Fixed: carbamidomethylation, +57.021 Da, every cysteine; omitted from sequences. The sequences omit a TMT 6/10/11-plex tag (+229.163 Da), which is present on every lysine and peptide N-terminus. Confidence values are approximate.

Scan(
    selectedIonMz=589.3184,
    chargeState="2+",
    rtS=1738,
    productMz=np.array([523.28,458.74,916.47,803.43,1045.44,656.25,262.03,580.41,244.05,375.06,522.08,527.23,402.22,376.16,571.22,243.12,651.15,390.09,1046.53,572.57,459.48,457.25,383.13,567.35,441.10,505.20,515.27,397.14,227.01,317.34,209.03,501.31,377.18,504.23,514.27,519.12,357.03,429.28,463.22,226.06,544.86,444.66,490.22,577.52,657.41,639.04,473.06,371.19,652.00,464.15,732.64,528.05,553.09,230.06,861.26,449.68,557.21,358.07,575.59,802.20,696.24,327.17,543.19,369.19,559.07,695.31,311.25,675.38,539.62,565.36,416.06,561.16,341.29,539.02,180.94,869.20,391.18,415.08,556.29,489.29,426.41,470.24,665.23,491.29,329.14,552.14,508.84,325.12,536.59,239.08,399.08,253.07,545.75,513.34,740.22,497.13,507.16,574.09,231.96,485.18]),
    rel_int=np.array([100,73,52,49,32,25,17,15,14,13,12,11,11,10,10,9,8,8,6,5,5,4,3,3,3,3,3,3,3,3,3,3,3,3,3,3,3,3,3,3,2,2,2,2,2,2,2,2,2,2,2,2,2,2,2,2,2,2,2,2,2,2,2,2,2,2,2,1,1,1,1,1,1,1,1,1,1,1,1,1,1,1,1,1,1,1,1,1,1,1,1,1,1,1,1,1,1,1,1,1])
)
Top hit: SPIEFLEN
Confidence: near certain, 99%
Alternative assignments: nothing close
Monoisotopic mass: 1176.6229 Da
Matched intensity: 43%
Cleavages seen: 5 of 7
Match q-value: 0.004
From protein: Lanosterol 14-alpha demethylase (CYP51A1, Q16850)
Organism: Homo sapiens
Neutral mass: 1176.622 Da
Residues the ladder does not order: S1-I3
Labelled peaks: y2 at 262.03, y3 at 375.06, y4 at 522.08, y5 at 651.15, b3 at 527.23, b4 at 656.25, b5 at 803.43, b6 at 916.47, b7 at 1045.44, y2-H2O at 244.05, y3-H2O at 357.03, y4-H2O at 504.23, y4-NH3 at 505.20, b2-NH3 at 397.14, prec-H2O(2+) at 580.41, b3+i at 528.05, y5+i at 652.00, b4+i at 657.41, b7+i at 1046.53

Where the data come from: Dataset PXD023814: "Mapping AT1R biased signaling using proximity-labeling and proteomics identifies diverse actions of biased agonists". This one is from Homo sapiens. Sample details: material: cells (streptavidin-enriched proximity-labeled proteins); genotype: doxycycline-inducible AT1R-APEX overexpression; extract: biotin-streptavidin enrichment; method: TMT multiplexed labeling, Orbitrap. The digestion used trypsin. Precursors were fragmented using CID. Fragments were measured at unit resolution, so match them within 0.5 m/z.